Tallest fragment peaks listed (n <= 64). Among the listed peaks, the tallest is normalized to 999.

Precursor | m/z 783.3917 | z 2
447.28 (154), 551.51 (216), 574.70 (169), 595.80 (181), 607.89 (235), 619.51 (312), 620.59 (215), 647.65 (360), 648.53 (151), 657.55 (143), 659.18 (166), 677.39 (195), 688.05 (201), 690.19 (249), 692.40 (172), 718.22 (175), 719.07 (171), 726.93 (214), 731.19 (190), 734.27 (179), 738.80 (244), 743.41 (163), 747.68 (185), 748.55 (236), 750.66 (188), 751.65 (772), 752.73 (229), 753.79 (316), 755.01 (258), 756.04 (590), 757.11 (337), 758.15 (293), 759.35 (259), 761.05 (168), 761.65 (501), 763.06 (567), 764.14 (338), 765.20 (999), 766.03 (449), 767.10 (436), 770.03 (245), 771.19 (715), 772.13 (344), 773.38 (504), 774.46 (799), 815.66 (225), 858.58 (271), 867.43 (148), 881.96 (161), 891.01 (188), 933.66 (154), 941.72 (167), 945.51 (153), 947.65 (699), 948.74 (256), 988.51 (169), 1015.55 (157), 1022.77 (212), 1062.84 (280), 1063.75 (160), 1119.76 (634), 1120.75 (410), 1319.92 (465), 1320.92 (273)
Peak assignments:
| m/z | ion |
|---|---|
| 551.51 | y5 |
| 751.65 | y7 |
| 947.65 | y9 |
| 1062.84 | y10 |
| 1119.76 | y11 |
| 1319.92 | y13 |
| 734.27 | y14++ |
| 447.28 | b4 |
| 619.51 | b6 |
| 815.66 | b8 |
| 1015.55 | b10 |
| 774.46 | parent-H2O++ |
| 752.73 | y7 M+1 |
| 948.74 | y9 M+1 |
| 1063.75 | y10 M+1 |
| 1120.75 | y11 M+1 |
| 1320.92 | y13 M+1 |
Rank 1: VM[Oxidation]SLGDPVSLTSSEK - 99%
PTMs: oxidation on M2
Molecular formula: C65H112N16O26S
Bond coverage: 7 of 14
Protein's organism: Selaginella moellendorffii
Precursor neutral mass: 1564.769 Da

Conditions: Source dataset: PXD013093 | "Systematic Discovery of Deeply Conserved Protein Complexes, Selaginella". Source organism: Selaginella moellendorffii. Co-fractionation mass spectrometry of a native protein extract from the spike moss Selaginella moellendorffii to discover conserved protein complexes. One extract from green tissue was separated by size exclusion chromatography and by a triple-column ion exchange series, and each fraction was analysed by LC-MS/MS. Conditions of this sample: run type: fraction series; material: green tissue; extract: native protein extract, size exclusion chromatography; fraction: SEC fraction 05. Cleavage enzyme: trypsin. For these measurements the instrument was Orbitrap Fusion Lumos. Fragment tolerance: 0.5 m/z.